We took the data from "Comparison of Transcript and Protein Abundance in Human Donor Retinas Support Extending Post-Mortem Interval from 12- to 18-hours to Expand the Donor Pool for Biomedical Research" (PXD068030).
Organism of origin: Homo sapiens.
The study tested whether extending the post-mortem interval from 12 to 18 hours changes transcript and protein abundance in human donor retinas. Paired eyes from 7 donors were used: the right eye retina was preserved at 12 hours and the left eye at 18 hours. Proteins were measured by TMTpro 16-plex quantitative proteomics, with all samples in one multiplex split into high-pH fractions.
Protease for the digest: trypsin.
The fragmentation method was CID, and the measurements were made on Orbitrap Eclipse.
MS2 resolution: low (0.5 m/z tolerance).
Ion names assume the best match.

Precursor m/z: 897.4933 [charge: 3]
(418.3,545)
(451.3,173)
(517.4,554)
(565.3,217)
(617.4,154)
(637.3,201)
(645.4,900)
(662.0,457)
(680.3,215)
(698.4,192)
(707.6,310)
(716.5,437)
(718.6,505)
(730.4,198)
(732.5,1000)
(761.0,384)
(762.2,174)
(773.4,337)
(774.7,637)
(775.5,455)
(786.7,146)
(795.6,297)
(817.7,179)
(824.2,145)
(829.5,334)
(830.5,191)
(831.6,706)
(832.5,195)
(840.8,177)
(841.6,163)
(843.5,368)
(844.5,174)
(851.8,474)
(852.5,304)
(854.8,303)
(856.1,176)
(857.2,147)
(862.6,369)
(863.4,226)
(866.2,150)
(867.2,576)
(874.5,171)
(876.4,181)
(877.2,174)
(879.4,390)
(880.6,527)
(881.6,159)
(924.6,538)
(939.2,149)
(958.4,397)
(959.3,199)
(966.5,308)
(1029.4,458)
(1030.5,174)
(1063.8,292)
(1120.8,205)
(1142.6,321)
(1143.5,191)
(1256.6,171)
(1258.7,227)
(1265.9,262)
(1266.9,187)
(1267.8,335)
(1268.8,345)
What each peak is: 451.3 = y1 +K(+304.21); 565.3 = y2 +N; 680.3 = y3 +D; 843.5 = y4 +Y; 958.4 = y5 +D; 1029.4 = y6 +A; 1142.6 = y7 +I; 730.4 = b5; 829.5 = b6 +V; 966.5 = b7 +H; 662.0 = b11++; 718.6 = b12++ +I; 831.6 = b14++ +II; 867.2 = b15++ +A; 924.6 = b16++ +D; 1120.8 = b19++ +YDN; 1063.8 = b18++ or b8; 830.5 = b6 13C; 844.5 = y4 13C; 959.3 = y5 13C; 1030.5 = y6 13C; 1143.5 = y7 13C
Interpretation: (+304.21)-PTGVAVHPSGDIIIADYDNK(+304.21)
Certainty: 99%
Calculated monoisotopic mass: 2689.4572 Da
Error: +0.3 ppm
Explained intensity: 36%
Bond coverage: 12 of 19
Protein: Tripartite motif-containing protein 2 (TRIM2, Q9C040)
Organism: Homo sapiens
Precursor neutral mass: 2689.458 Da